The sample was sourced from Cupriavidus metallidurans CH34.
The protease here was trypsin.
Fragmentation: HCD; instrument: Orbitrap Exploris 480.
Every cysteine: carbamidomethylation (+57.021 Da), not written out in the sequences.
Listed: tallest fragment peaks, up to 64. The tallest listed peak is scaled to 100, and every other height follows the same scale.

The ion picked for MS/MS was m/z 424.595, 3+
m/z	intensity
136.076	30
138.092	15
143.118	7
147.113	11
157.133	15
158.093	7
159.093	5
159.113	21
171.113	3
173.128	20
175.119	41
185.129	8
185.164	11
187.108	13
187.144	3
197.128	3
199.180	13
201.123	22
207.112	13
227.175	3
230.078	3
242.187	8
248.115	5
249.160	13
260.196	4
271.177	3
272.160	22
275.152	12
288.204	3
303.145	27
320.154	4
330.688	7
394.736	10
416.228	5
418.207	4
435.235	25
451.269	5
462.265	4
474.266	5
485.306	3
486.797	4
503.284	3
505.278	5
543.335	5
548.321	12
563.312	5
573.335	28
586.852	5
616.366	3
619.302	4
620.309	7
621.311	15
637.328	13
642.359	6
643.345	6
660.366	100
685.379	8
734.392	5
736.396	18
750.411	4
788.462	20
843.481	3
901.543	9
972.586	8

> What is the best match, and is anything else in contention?
VSLAIKPTSSIR
Certainty: almost certain, 99%

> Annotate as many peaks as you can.
175.119 (y1), 288.204 (y2), 462.265 (y4), 563.312 (y5), 660.366 (y6), 330.688 (y6++), 788.462 (y7), 394.736 (y7++), 901.543 (y8), 451.269 (y8++), 972.586 (y9), 486.797 (y9++), 543.335 (y10++), 586.852 (y11++), 187.108 (b2), 158.093 (y1-NH3), 271.177 (y2-NH3), 642.359 (y6-H2O), 643.345 (y6-NH3), 159.113 (a2), 272.160 (int SLA)

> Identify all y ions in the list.
y1, y2, y4, y5, y6, y7, y8, y9, y10 and y11.

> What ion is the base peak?
The signal at m/z 660.366 is annotated y6: the last 6 residues (PTSSIR), charge 1+.